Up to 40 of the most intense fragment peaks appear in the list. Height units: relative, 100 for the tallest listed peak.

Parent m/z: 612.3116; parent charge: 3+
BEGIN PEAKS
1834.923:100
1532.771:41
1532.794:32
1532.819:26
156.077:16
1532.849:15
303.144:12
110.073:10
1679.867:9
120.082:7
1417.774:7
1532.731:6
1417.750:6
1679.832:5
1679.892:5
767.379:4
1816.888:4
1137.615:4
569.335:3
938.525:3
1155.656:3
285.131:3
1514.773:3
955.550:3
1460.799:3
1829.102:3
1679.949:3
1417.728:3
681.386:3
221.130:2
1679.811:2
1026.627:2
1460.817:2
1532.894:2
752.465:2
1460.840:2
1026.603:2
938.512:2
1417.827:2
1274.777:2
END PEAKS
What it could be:
- ASRVRGAVASVTFDDFH, probability 90%
Modified residues: none
Chemical formula: C80H123N25O25
Monoisotopic mass: 1833.9122 Da
Precursor mass error: +0.4 ppm
Matched intensity: 60%
Protein: Major vault protein (MVP, Q14764)
Residues: 576-592
Observed mass: 1833.913 Da
Order taken from the database: A1-S10, V11-T12, F13-D14
Identified fragments: Imm-H 110.07 | Imm-F 120.08 | y1 156.08 | y2 303.14 | b12-H2O++ 569.34 | b7-NH3 681.39 | b10-NH3 938.51 | b10 955.55 | b12 1155.66 | b14 1417.75 | b15-H2O 1514.77 | b15 1532.77 | b16 1679.87 | parent 1834.92

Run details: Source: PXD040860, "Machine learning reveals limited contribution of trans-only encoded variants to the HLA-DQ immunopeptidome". Taxonomy: Homo sapiens. The peptides were analyzed without enzymatic digestion. Acquisition instrument: TripleTOF 5600.